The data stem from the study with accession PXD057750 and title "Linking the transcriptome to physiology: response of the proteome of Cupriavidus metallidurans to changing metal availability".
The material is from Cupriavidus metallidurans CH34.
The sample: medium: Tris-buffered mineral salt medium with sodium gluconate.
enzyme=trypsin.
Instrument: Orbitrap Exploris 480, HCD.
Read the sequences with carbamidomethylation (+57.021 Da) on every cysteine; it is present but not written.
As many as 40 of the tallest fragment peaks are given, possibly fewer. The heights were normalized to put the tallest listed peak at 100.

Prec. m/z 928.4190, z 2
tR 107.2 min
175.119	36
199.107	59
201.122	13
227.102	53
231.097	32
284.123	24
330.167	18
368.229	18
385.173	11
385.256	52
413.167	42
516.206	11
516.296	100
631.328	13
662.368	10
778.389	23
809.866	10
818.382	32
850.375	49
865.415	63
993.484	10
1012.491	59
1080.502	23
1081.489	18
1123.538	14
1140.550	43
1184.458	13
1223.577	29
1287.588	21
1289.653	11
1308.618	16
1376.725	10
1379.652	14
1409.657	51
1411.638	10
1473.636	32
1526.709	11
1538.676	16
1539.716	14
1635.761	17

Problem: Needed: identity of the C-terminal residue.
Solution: Arginine (R).

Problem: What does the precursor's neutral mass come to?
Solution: 1854.823 Da. Working: subtract the proton mass 1.00728 from the m/z, then multiply by 2.

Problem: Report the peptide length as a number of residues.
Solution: It has 16 residues.

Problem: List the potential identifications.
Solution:
- GVPEGEM[Oxidation]QFSFDMPLR: confident

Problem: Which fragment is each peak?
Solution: 175.119 (y1), 385.256 (y3), 516.296 (y4), 631.328 (y5), 778.389 (y6), 865.415 (y7), 1012.491 (y8), 1140.550 (y9), 1287.588 (y10), 1473.636 (y12), 850.375 (y14 2+), 368.229 (y3-NH3), 1123.538 (y9-NH3), 1409.657 (y12-CH4SO), 818.382 (y14-CH4SO 2+), 199.107 (int(PE-CO)), 227.102 (int(PE)), 284.123 (int(PEG)), 413.167 (int(PEGE))

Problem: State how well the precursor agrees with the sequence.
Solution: theoretical_mz=928.4213; error=-2.5 ppm.

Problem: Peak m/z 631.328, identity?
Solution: m/z 631.328 is due to y5, that is, the last 5 residues (DMPLR), charge 1+.

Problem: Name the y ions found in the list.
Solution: y1, y3, y4, y5, y6, y7, y8, y9, y10, y12 and y14.

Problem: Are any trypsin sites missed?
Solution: No, none.